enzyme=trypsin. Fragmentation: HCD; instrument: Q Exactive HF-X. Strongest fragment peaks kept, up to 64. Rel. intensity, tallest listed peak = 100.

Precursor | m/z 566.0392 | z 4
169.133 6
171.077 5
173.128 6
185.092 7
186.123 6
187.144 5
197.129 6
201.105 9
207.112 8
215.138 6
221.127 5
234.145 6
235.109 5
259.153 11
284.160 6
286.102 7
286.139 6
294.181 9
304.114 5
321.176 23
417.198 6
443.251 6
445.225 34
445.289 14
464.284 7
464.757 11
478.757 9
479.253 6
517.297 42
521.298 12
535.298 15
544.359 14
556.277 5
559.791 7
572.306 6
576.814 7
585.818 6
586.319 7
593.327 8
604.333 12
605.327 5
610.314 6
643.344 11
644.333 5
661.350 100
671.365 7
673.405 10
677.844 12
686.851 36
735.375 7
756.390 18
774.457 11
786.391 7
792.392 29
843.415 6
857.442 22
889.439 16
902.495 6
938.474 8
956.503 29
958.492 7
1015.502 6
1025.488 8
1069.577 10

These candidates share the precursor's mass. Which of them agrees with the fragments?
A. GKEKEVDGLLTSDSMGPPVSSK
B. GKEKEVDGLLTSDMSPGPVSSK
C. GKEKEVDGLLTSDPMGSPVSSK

Choose C, GKEKEVDGLLTSDPMGSPVSSK. b and y ion matches: 18 for A, 18 for B and 21 for C.

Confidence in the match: firm
Assignments: 234.15: y2, 321.18: y3, 517.30: y5, 259.15: y5++, 604.33: y6, 661.35: y7, 792.39: y8, 889.44: y9, 445.23: y9++, 186.12: b2, 572.31: b5, 671.37: b6, 786.39: b7, 843.42: b8, 956.50: b9, 478.76: b9++, 1069.58: b10, 535.30: b10++, 585.82: b11++, 686.85: b13++, 735.38: b14++, 586.32: y6-H2O, 643.34: y7-H2O, 644.33: y7-NH3, 576.81: b11-H2O++, 677.84: b13-H2O++, 169.13: internal PV-CO, 185.09: internal SP, 187.14: internal LT-CO, 197.13: internal PV, 215.14: internal LT, 284.16: internal SPV, 286.10: internal TSD-H2O, 286.14: internal DGL, 304.11: internal TSD, 417.20: internal LTSD
Probably mixed in: NGTTYEGIFK, 2+, precursor 565.28. Ions: 294.18: y2, 464.28: y4, 593.33: y5, 756.39: y6, 857.44: y7, 958.49: y8, 1015.50: y9